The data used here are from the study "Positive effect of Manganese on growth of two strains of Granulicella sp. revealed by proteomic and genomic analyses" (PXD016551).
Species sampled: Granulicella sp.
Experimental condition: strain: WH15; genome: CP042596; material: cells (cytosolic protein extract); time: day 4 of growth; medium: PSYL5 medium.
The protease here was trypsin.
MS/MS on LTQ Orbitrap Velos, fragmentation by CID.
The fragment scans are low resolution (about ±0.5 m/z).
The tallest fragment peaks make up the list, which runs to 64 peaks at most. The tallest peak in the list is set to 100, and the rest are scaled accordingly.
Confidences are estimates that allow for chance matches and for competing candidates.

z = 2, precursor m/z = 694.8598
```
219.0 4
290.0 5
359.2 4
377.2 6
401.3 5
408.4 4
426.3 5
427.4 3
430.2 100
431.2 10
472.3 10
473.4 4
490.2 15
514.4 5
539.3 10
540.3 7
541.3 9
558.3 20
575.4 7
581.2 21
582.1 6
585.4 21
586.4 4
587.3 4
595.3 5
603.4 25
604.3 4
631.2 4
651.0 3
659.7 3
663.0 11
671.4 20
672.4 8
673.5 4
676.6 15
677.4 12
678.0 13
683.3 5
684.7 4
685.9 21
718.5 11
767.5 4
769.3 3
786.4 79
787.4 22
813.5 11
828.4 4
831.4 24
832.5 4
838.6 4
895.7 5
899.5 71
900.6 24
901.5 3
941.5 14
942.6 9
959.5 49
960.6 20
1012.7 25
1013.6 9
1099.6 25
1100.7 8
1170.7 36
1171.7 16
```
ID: AM[+15.9949]ASLIDLQPGEK, 0.99
Mods: oxidation on M2; Theoretical neutral mass: 1387.7017 Da; Mass error: +2.4 ppm; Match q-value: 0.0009; Neutral mass: 1387.705 Da; Stretches of unproven order: A1-M2, P10-K13
Identified fragments: b2 = 219.0, b4-H2O = 359.2, b4 = 377.2, y4 = 430.2, y4 isotope = 431.2, b5-H2O = 472.3, b5-H2O isotope = 473.4, b5 = 490.2, y5-NH3 = 541.3, y5 = 558.3, a6 = 575.4, b6-H2O = 585.4, b6-H2O isotope = 586.4, b6 = 603.4, b6 isotope = 604.3, y6 = 671.4, y6 isotope = 672.4, precursor-H2O 2+ = 685.9, y7-NH3 = 769.3, y7 = 786.4, y7 isotope = 787.4, b8-H2O = 813.5, b8 = 831.4, b8 isotope = 832.5, y8 = 899.5, y8 isotope = 900.6, b9-H2O = 941.5, b9-H2O isotope = 942.6, b9 = 959.5, b9 isotope = 960.6, y9 = 1012.7, y9 isotope = 1013.6, y10 = 1099.6, y10 isotope = 1100.7, y11 = 1170.7, y11 isotope = 1171.7